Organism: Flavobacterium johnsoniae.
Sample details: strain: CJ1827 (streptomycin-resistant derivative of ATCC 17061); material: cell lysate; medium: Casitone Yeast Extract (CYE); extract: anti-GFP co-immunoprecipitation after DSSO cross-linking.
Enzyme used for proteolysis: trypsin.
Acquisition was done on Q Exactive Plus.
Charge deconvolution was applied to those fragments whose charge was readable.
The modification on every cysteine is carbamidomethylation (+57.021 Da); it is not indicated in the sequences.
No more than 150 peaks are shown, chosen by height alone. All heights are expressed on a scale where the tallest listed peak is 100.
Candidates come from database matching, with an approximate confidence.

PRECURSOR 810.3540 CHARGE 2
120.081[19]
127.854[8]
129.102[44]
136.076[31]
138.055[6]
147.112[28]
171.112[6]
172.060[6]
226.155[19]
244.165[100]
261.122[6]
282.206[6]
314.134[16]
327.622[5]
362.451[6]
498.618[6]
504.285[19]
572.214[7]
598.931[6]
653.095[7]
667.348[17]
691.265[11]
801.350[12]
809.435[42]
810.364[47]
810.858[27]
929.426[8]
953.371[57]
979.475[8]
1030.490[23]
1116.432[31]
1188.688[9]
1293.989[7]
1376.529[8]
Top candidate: [+27.9949]-SYSSHTFDYPYPK (confidence 70%); else SYS[+27.9949]SHTFDYPYPK (confidence 5%); else SYSS[+27.9949]HTFDYPYPK (confidence 5%); else S[+27.9949]YSSHTFDYPYPK (confidence 5%)
Localization is not certain.
Neutral mass: 1618.693 Da
What each peak is for the first candidate: [(120.081, "Imm-F"), (129.102, "y1-H2O"), (136.076, "Imm-Y"), (147.112, "y1"), (226.155, "y2-H2O"), (244.165, "y2"), (261.122, "int. YP"), (504.285, "y4"), (572.214, "b5-H2O"), (667.348, "y5"), (691.265, "b6"), (801.350, "precursor-H2O^2+"), (929.426, "y7"), (953.371, "b8"), (1030.490, "y8"), (1116.432, "b9"), (1376.529, "b11")]